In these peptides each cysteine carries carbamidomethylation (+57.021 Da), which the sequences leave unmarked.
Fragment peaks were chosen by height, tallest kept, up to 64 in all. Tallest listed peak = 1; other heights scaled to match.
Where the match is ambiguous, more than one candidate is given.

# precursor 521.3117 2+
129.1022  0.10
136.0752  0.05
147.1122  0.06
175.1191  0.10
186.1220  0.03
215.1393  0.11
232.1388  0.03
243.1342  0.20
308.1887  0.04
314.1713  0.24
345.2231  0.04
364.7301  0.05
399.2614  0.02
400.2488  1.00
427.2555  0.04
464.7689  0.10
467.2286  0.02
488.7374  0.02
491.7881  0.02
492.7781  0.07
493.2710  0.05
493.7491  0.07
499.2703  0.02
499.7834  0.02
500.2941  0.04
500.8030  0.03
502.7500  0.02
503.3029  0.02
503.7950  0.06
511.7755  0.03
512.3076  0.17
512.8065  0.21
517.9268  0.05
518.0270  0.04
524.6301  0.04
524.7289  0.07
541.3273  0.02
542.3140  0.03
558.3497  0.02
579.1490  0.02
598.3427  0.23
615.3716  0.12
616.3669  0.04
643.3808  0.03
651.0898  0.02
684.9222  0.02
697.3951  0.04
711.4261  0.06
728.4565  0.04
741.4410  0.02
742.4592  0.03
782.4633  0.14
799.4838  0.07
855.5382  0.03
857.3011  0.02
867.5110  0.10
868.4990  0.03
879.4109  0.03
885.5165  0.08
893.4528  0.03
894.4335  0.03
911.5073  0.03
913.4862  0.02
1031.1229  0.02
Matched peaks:
- 175.1191: y1 +R
- 232.1388: y2 +G
- 345.2231: y3 +L
- 558.3497: y5 +GR
- 615.3716: y6 +G
- 308.1887: y6^2+
- 728.4565: y7 +L
- 364.7301: y7^2+
- 799.4838: y8 +A
- 400.2488: y8^2+
- 464.7689: y9^2+ +E
- 243.1342: b2 +LE
- 314.1713: b3 +A
- 427.2555: b4 +L
- 697.3951: b7 +GGR
- 867.5110: b9 +LG
- 541.3273: y5-NH3
- 598.3427: y6-NH3
- 711.4261: y7-NH3
- 782.4633: y8-NH3
- 911.5073: y9-NH3
- 215.1393: a2
- 399.2614: a4
- 512.3076: prec-H2O^2+
- 512.8065: prec-NH3^2+
ID: LEALGGRLGR (99%)
PTMs: none | Bonds covered: 8 of 9 | Precursor neutral mass: 1040.609 Da | Order not shown by the fragments: G6-R7

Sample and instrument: Fragmentation | HCD. The peptides are synthetic standards.